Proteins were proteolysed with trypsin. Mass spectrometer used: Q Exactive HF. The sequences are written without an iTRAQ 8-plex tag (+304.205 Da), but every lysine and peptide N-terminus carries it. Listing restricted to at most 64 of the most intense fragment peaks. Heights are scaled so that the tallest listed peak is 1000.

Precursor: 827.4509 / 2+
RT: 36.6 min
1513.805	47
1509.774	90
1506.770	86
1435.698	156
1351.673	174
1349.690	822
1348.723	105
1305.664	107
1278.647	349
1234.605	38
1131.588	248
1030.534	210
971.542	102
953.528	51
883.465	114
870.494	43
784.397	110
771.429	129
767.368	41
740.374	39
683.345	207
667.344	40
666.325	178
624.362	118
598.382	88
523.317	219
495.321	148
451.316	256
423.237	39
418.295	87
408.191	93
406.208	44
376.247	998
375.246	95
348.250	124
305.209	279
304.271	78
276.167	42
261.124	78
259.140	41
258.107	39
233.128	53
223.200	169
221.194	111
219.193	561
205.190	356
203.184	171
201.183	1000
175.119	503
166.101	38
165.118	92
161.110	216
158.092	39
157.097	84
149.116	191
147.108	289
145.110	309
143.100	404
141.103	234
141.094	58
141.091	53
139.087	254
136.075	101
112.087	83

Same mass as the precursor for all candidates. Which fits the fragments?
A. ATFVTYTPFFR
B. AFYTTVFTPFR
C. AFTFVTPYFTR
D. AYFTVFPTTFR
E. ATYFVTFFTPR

Answer: C, AFTFVTPYFTR. The matched b and y ions number 6 for A, 6 for B, 15 for C, 4 for D and 4 for E.

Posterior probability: 0.99
Labelled peaks: 112.09 (imm R-NH3), 136.08 (imm Y), 158.09 (y1-NH3), 175.12 (y1), 259.14 (y2-NH3), 276.17 (y2), 348.25 (a1), 376.25 (b1), 406.21 (y3-NH3), 408.19 (PYF internal), 423.24 (y3), 495.32 (a2), 523.32 (b2), 624.36 (b3), 666.33 (y5-NH3), 683.35 (y5), 767.37 (y6-NH3), 771.43 (b4), 784.40 (y6), 870.49 (b5), 883.47 (y7), 953.53 (b6-H2O), 971.54 (b6), 1030.53 (y8), 1131.59 (y9), 1278.65 (y10)